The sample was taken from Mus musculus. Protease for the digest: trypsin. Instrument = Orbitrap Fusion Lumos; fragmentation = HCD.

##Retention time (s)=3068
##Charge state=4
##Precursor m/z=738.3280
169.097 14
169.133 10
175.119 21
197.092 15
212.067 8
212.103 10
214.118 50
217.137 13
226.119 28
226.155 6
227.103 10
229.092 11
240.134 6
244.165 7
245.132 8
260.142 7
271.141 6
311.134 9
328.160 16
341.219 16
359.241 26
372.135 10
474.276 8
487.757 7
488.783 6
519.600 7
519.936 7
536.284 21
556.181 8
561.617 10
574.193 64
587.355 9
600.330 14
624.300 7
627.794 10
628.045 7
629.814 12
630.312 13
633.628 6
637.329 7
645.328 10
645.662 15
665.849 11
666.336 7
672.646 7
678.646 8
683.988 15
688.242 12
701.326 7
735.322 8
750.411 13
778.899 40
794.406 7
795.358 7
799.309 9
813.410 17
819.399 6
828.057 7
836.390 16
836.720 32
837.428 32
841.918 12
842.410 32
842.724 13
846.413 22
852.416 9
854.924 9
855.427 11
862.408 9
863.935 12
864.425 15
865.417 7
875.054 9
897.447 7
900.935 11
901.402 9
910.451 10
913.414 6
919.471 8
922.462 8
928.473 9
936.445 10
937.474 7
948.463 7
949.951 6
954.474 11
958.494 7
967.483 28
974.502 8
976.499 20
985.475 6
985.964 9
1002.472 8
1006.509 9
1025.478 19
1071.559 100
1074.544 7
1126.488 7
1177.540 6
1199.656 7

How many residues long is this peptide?
26 amino acid residues.

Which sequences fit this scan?
VNNPGGC[Carbamidomethyl]SDPQTS[Phospho]PEMKPHSYLDAIR (secure, 98%)

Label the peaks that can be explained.
1071.559 = y9, 574.193 = internal PGGC[Carbamidomethyl]SD, 214.118 = b2, 778.899 = y13²⁺, 359.241 = y3, 175.119 = y1, 536.284 = y9²⁺, 976.499 = y17-H3PO4²⁺, 1025.478 = y17²⁺, 813.410 = y14-H3PO4²⁺, 328.160 = b3, 683.988 = y17³⁺, 197.092 = b2-NH3, 600.330 = y10²⁺, 750.411 = y6, 863.935 = y15-H3PO4²⁺, 665.849 = y11²⁺, 212.103 = internal PGG, 372.135 = internal PGGC[Carbamidomethyl], 875.054 = y23³⁺, 587.355 = y5, 311.134 = b3-NH3, 862.408 = y14²⁺, 974.502 = y8, 474.276 = y4, 519.936 = y13³⁺+i, 487.757 = y8²⁺, 519.600 = y13³⁺, 1126.488 = y19²⁺, 1199.656 = y10